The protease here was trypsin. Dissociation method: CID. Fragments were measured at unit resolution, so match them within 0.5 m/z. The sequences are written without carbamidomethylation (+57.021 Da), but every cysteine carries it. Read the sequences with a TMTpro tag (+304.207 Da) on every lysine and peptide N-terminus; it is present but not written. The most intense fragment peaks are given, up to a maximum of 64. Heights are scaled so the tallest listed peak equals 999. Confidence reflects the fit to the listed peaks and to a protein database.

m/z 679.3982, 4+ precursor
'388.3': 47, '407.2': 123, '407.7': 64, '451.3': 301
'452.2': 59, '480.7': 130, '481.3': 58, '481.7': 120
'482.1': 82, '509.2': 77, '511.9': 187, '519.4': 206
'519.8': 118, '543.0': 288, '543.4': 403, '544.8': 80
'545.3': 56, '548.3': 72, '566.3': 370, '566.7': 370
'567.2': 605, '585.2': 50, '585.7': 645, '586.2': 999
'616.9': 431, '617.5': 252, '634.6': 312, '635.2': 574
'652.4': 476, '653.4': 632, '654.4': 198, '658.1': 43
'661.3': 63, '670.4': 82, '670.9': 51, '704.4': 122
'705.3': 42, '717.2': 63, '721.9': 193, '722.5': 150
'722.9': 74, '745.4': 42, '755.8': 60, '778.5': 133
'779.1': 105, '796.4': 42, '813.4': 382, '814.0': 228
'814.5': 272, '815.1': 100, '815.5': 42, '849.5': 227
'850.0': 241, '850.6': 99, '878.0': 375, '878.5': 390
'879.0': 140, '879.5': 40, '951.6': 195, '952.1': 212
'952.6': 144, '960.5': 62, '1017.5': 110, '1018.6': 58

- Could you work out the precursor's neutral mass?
  2713.564 Da, from (m/z − 1.00728) × 4.

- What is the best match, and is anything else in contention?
    STPKPIPILAAGFCSDK (99%)

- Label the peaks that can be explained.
  y_4++ (407.2); y_1 (451.3); y_1 M+1 (452.2); y_5++ (480.7); b_4++ (511.9); y_7++ (544.8); y_2-H2O (548.3); y_2 (566.3); b_6++ (616.9); y_3 (653.4); y_3 M+1 (654.4); b_8++ (721.9); b_9++ (778.5); y_4-NH3 (796.4); y_4 (813.4); b_10++ (814.0); b_11++ (850.0); b_12++ (878.5); b_13++ (952.1); y_5 (960.5); y_6 (1017.5); y_6 M+1 (1018.6)

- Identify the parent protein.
  WD repeat-containing protein 43 (WDR43, Q15061), residues 328 to 344.

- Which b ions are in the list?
  b4, b6, b8, b9, b10, b11, b12 and b13.